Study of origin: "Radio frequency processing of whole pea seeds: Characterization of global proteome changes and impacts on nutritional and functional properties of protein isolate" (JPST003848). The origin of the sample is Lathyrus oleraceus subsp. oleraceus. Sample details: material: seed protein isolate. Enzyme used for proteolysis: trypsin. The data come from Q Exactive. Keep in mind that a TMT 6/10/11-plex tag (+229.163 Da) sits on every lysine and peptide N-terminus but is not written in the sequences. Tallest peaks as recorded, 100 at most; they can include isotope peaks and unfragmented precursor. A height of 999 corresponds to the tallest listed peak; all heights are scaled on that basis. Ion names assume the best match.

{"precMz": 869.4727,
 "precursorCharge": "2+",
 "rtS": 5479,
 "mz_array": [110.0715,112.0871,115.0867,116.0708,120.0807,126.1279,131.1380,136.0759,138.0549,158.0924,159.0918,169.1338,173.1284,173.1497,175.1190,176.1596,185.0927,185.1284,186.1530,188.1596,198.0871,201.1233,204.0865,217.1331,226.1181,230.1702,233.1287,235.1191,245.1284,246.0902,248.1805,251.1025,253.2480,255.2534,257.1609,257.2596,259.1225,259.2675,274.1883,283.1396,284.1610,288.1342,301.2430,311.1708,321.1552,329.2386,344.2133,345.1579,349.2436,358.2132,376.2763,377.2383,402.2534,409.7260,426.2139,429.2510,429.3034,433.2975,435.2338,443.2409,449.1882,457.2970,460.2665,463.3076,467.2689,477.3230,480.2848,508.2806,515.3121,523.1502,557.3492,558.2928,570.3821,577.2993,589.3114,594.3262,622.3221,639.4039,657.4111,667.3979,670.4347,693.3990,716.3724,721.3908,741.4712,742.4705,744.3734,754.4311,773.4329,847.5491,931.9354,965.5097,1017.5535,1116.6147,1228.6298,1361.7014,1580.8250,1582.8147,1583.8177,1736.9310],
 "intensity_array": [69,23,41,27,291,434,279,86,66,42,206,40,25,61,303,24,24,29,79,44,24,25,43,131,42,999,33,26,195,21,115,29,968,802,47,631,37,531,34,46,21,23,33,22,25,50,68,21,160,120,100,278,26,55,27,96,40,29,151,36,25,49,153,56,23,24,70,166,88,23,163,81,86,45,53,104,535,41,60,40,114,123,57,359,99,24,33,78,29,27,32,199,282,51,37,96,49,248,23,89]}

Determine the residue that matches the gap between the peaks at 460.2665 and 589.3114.
The residue mass of glutamate (E) is 129.0426, which matches the gap of 129.0449.

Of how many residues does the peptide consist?
12 residues in total.

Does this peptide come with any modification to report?
No, none.

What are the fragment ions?
| m/z | ion |
|---|---|
| 175.1190 | y1 |
| 274.1883 | y2 |
| 460.2665 | y3 |
| 589.3114 | y4 |
| 773.4329 | y6 |
| 1017.5535 | y8 |
| 1116.6147 | y9 |
| 1361.7014 | y11 |
| 377.2383 | b1 |
| 508.2806 | b2 |
| 622.3221 | b3 |
| 721.3908 | b4 |
| 965.5097 | b6 |
| 158.0924 | y1-NH3 |
| 257.1609 | y2-NH3 |
| 443.2409 | y3-NH3 |
| 349.2436 | a1 |
| 480.2848 | a2 |
| 594.3262 | a3 |
| 693.3990 | a4 |
| 311.1708 | int NVP |
| 345.1579 | int MNV |
| 358.2132 | int PFL |
| 429.2510 | int PFLA |
| 558.2928 | int PFLAE |
| 744.3734 | int PFLAEW |
| 112.0871 | R-NH3 immonium |
| 120.0807 | F immonium |
| 159.0918 | W immonium |
| 230.1702 | cleaved tag |
| 126.1279 | reporter ion |
| 131.1380 | reporter ion |

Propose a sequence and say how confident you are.
FMNVPFLAEWVR
Confidence in the match: firm

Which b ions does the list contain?
b1, b2, b3, b4 and b6.